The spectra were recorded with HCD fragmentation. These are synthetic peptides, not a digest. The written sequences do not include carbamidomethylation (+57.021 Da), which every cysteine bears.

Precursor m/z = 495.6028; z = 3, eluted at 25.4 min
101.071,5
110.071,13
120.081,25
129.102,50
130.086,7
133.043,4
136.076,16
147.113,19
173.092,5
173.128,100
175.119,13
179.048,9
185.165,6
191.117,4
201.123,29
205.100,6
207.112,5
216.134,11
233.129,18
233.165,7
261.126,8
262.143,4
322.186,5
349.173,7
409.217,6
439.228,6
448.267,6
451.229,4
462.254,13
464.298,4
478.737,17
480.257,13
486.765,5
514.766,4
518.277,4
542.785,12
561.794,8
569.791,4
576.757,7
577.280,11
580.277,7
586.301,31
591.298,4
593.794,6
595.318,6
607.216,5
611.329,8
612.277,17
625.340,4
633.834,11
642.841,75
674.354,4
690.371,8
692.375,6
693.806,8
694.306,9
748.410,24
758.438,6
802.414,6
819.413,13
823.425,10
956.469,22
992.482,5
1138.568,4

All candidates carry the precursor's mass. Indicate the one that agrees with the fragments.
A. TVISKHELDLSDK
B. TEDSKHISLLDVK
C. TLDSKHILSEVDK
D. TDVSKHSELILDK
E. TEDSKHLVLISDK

A, namely TVISKHELDLSDK.

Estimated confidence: 0.99
Fragment ions: 147.113 -> y1+ | 262.143 -> y2+ | 349.173 -> y3+ | 462.254 -> y4+ | 577.280 -> y5+ | 690.371 -> y6+ | 819.413 -> y7+ | 956.469 -> y8+ | 478.737 -> y8++ | 542.785 -> y9++ | 586.301 -> y10++ | 642.841 -> y11++ | 692.375 -> y12++ | 201.123 -> b2+ | 129.102 -> y1-H2O+ | 130.086 -> y1-NH3+ | 633.834 -> y11-H2O++ | 173.128 -> a2+ | 216.134 -> internal SK | 110.071 -> imm H